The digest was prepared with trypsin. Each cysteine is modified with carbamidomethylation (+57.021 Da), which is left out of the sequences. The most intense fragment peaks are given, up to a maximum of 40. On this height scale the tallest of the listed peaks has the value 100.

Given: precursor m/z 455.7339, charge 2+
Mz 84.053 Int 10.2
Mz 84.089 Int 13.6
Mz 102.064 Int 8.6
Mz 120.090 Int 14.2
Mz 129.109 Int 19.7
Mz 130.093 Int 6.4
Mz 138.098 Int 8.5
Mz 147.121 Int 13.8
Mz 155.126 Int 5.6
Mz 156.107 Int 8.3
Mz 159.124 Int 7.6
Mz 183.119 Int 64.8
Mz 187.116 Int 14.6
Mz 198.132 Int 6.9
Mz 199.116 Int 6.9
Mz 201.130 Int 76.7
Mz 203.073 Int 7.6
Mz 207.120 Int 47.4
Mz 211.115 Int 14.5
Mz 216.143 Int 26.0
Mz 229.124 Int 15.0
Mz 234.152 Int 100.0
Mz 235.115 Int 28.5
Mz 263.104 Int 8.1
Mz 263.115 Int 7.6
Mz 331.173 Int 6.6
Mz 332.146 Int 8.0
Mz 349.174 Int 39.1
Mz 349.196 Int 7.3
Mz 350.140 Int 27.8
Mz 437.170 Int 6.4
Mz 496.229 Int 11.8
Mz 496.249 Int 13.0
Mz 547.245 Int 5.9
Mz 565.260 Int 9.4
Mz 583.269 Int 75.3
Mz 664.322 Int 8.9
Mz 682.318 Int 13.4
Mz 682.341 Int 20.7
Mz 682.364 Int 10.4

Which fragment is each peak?
349.174 -> y3 | 496.249 -> y4 | 583.269 -> y5 | 682.341 -> y6 | 332.146 -> y3-NH3 | 565.260 -> y5-H2O | 664.322 -> y6-H2O | 437.170 -> internal SFDS

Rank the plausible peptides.
1. EVVSFDSK - 0.98

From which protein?
Peptide deformylase (def, P56419, Helicobacter pylori), residues 20 to 27.

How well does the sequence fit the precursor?
m/z calculated: 455.7295. Resulting error: +9.7 ppm.

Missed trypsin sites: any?
None were missed.

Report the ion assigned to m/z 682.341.
The peak at m/z 682.341 is the ion y6, which here means the last 6 residues (VSFDSK), charge 1+.